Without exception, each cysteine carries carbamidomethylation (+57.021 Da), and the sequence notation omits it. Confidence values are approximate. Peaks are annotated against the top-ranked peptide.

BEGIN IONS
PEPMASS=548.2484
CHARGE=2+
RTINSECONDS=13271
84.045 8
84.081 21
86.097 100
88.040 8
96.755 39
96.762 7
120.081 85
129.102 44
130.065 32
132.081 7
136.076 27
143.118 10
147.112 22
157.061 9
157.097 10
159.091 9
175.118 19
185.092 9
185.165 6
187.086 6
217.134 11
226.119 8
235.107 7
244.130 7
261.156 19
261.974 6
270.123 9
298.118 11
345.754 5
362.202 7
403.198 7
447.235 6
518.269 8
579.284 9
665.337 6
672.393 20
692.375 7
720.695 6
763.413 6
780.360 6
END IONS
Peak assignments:
147.112  y1
261.156  y2
447.235  y3
518.269  y4
665.337  y5
780.360  y6
129.102  y1-H2O
244.130  y2-NH3
298.118  b2-H2O
84.045  imm(E-H2O)
84.081  imm(K-NH3)
88.040  imm(D)
120.081  imm(F)
159.091  imm(W)
Best hit: EWDFAWNK
Conf.: confident
PTMs: none | Formula: C53H66N12O14 | Calculated mass: 1094.4821 Da | Matched intensity: 40%

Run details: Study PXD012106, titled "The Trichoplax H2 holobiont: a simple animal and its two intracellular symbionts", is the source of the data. Source species: Trichoplax sp. H2. Recorded for this sample: material: whole animals. The protein sample was treated with trypsin for digestion. Instrument used: Q Exactive. Fragmentation used: HCD.